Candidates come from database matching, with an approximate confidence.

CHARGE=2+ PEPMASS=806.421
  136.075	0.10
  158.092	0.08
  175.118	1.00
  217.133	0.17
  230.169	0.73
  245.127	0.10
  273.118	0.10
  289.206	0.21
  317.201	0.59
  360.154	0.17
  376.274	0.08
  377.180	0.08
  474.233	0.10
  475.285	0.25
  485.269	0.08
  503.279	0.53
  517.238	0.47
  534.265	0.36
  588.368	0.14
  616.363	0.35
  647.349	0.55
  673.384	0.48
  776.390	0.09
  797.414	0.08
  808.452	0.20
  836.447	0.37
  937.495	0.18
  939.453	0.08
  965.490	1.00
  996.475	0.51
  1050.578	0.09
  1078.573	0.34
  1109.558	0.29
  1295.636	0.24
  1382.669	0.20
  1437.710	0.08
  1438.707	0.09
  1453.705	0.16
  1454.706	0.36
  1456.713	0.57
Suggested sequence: (+229.16)-SWLGYELPFDR (99%)
Formula: C74[13C]4H111N16[15N]O20; Theoretical neutral mass: 1610.8296 Da; Cleavages seen: 8 of 10; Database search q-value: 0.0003; Precursor neutral mass: 1610.827 Da
Ions assigned: 136.075 is imm(Y), 158.092 is y1-NH3, 175.118 is y1, 217.133 is internal PF-CO, 230.169 is intact tag, 245.127 is internal PF, 273.118 is y2-NH3, 289.206 is a1, 317.201 is b1, 360.154 is internal PFD, 475.285 is a2, 485.269 is b2-H2O, 503.279 is b2, 517.238 is y4-NH3, 534.265 is y4, 588.368 is a3, 616.363 is b3, 647.349 is y5, 673.384 is b4, 776.390 is y6, 797.414 is prec-H2O^2, 808.452 is a5, 836.447 is b5, 937.495 is a6, 939.453 is y7, 965.490 is b6, 996.475 is y8, 1050.578 is a7, 1078.573 is b7, 1109.558 is y9, 1295.636 is y10, 1437.710 is b10, 1438.707 is b10 M+1

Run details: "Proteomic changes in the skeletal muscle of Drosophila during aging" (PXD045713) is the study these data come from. The sample material stems from Drosophila melanogaster. Conditions of this sample: run type: fraction series; strain: w1118; material: thorax (skeletal muscle), male; mixed conditions: age 1 week and 8 weeks; fraction: 4. Peptides were produced with trypsin as the protease. Mass spectrometer: Orbitrap Fusion. Fragmentation method: HCD.